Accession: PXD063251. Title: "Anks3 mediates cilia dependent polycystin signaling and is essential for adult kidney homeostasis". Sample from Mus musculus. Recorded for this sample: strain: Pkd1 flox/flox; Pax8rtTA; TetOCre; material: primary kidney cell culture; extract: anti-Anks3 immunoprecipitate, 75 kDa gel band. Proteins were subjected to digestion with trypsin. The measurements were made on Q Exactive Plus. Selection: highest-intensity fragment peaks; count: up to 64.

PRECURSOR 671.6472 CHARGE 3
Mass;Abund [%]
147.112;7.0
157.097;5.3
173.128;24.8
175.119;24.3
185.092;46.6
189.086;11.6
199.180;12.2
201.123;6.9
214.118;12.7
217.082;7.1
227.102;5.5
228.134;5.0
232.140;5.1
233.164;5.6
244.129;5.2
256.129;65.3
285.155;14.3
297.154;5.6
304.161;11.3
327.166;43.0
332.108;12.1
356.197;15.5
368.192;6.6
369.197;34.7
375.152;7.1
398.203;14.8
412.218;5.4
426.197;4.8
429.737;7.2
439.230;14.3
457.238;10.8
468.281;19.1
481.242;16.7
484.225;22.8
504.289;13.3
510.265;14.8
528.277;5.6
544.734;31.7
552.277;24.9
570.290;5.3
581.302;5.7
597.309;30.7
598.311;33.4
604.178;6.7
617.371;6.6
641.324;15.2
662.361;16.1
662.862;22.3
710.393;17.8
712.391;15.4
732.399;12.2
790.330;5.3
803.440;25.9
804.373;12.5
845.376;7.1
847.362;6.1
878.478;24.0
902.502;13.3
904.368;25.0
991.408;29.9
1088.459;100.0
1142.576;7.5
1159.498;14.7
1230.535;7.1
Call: [+42.0106]-AAAAATAAAAAAPSGGGGGGEEER
Reliability: firm
Elemental formula: C80H129N27O34
Mass error: +0.1 ppm
Bond coverage: 14 of 23
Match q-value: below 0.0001
Precursor neutral mass: 2011.920 Da
Order taken from the database: A1-A2, T6-A7, G17-E22
Fragment annotation: y1 = 175.119, y2 = 304.161, y8 = 790.330, y10 = 904.368, y11 = 991.408, y12 = 1088.459, y12 2+ = 544.734, y13 = 1159.498, y14 = 1230.535, b2 = 185.092, b3 = 256.129, b4 = 327.166, b5 = 398.203, b7 = 570.290, b8 = 641.324, b6-H2O = 481.242, b7-H2O = 552.277, a2 = 157.097, a3 = 228.134, int. AAA = 214.118, int. AAT = 244.129, int. AAAA = 285.155